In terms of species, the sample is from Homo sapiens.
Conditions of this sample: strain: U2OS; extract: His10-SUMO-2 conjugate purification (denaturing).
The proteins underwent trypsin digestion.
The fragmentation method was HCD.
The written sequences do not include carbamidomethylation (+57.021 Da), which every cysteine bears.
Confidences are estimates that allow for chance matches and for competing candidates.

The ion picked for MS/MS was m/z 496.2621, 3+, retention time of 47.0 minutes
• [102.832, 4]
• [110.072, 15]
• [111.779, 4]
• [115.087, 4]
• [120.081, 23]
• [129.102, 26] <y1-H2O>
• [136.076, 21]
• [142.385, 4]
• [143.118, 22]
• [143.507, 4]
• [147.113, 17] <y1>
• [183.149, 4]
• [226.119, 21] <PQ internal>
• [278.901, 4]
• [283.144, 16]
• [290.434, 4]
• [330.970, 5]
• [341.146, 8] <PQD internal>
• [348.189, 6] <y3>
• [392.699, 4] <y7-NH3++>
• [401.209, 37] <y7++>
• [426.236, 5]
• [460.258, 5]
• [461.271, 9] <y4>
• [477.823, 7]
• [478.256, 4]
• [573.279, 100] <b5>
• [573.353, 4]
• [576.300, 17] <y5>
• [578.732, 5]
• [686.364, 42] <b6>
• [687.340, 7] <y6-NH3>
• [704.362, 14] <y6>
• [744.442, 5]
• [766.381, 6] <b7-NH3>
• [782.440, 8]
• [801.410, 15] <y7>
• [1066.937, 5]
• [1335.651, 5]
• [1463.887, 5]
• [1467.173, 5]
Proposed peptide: RMAVDLPQDISNK (high, 99%)
Chemical formula: C62H107N19O21S | Error: +2.4 ppm | Intensity explained: 62% | Bond coverage: 7 of 12 | Source protein: G patch domain-containing protein 2 (GPATCH2, Q9NW75) | Precursor neutral mass: 1485.764 Da | Stretches of unproven order: R1-D5, S11-N12